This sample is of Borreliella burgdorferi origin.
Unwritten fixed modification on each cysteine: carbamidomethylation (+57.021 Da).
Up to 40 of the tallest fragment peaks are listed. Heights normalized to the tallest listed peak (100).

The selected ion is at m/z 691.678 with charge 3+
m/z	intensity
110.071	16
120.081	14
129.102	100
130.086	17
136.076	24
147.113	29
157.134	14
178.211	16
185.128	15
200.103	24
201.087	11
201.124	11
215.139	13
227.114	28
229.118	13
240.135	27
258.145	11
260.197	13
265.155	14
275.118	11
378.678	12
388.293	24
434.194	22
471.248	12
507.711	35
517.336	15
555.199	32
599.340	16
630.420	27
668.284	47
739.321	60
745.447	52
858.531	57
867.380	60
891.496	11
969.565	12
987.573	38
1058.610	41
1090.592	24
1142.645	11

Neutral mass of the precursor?
Computed: 2072.012 Da. Method: (m/z − 1.00728) × 3.

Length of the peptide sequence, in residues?
The peptide has 17 residues.

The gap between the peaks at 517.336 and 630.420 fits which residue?
Here the gap is 113.084, a match for leucine or isoleucine (L/I) with its residue mass of 113.084.

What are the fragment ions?
129.102 = y1-H2O, 858.531 = y7, 745.447 = y6, 1058.610 = y9, 987.573 = y8, 147.113 = y1, 630.420 = y5, 388.293 = y3, 130.086 = y1-NH3, 110.071 = Imm-H, 517.336 = y4, 260.197 = y2, 471.248 = internal EIDL, 969.565 = y8-H2O

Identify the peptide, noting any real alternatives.
[+42.0106]-NM[+15.9949]HDLAQM[+15.9949]AEIDLEKIK (fairly confident, 90%)

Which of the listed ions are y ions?
y1, y2, y3, y4, y5, y6, y7, y8 and y9.

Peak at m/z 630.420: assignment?
The annotation at m/z 630.420 is y5, which stands for the last 5 residues (LEKIK), charge 1+.